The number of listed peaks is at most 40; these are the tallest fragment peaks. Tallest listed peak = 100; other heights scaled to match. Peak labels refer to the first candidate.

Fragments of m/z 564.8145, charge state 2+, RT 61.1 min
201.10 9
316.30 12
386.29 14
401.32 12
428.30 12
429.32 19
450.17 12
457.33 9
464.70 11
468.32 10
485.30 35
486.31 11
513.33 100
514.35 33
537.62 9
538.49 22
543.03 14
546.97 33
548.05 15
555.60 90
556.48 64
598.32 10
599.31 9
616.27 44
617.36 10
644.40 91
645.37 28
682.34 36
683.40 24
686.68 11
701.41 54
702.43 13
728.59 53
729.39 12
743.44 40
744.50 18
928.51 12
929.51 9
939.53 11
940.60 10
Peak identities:
513.33 y4
644.40 y5
743.44 y6
928.51 y8
464.70 y8^2+
201.10 b2
386.29 b4
485.30 b5
616.27 b6
468.32 b5-NH3
598.32 b6-H2O
457.33 a5
555.60 p-H2O^2+
486.31 b5 13C
514.35 y4 13C
617.36 b6 13C
645.37 y5 13C
744.50 y6 13C
929.51 y8 13C
Sequence: LSGQVMPQLR
Reliability: strong
Molecular formula: C48H85N15O14S
Calculated monoisotopic mass: 1127.6121 Da
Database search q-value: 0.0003
Residues the ladder does not order: L1-S2, G3-Q4, P7-R10

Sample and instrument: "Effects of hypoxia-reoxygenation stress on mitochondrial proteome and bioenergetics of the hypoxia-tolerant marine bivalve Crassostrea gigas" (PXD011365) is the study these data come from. Derived from Magallana gigas. The sample: material: gill mitochondria; extract: phosphoprotein-enriched mitochondrial proteins. Digest: trypsin. Fragmentation by CID. Fragment tolerance: 0.5 m/z.